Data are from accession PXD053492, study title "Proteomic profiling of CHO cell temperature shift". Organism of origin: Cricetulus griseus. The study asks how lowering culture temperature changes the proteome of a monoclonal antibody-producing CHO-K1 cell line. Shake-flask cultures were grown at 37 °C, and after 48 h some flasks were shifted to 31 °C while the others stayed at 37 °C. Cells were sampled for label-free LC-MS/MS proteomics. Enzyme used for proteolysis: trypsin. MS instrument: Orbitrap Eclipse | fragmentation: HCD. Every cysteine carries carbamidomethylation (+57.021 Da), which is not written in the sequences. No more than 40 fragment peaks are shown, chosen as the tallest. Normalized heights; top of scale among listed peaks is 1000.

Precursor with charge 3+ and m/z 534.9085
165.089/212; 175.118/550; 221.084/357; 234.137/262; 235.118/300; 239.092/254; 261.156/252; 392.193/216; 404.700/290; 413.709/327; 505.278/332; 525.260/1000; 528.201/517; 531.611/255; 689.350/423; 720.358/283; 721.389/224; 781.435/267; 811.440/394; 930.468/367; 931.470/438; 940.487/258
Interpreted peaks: 528.20 -> b5 | 505.28 -> y4 | 720.36 -> y6 | 261.16 -> y2 | 392.19 -> y3
Interpretation: STHSDPNGSSQIMNK
How sure: probable
Modified residues: none; Monoisotopic mass: 1601.7104 Da; Explained intensity: 21%; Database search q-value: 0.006; Protein's organism: Cricetulus griseus; Observed mass: 1601.704 Da; Stretches of unproven order: S1-D5, P6-S9, S10-Q11, N14-K15